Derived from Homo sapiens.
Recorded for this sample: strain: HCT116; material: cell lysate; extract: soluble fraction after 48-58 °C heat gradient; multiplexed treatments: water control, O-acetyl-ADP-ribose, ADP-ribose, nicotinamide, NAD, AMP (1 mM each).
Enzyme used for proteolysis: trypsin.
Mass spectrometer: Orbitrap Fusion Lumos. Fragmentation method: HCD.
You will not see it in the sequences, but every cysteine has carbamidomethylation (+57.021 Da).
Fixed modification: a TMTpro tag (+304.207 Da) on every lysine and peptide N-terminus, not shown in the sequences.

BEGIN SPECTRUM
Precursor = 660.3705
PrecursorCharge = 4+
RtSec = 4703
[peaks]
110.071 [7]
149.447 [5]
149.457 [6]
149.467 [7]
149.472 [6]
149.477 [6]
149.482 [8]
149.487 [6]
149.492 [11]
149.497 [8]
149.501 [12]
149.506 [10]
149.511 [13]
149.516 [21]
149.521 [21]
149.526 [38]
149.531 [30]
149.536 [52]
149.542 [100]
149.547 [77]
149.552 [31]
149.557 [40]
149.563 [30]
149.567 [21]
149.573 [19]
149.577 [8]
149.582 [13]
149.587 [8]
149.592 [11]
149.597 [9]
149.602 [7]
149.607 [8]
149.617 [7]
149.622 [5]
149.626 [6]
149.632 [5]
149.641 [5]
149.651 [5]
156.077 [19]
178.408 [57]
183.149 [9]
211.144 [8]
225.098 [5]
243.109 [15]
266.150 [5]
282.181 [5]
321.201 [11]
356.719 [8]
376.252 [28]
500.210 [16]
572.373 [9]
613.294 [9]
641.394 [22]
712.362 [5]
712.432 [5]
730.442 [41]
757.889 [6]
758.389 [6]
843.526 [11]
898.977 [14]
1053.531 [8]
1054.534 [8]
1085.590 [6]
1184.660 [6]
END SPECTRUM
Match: APVSALPLAPNHLGGGAVVLGAESH - 0.90
PTMs: only the fixed ones
Chemical formula: C112[13C]7H193N31[15N]2O34
Calculated monoisotopic mass: 2637.4563 Da
Cleavages seen: 11 of 24
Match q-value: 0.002
Protein: Syntaxin-5 (STX5, Q13190)
Residues: 214-238
Measured neutral mass: 2637.453 Da
Residues the ladder does not order: P2-V3, S4-A5, P7-A9, P10-L13, G14-V18, G21-E23
Peak identities: 156.077 y1, 243.109 y2, 500.210 y5, 613.294 y6, 712.362 y7, 1053.531 y12, 757.889 y16²⁺, 376.252 b1, 572.373 b3, 730.442 b5, 843.526 b6, 225.098 y2-H2O, 641.394 b4-H2O, 712.432 b5-H2O, 110.071 imm. H, 758.389 y16²⁺ iso1, 1054.534 y12 iso1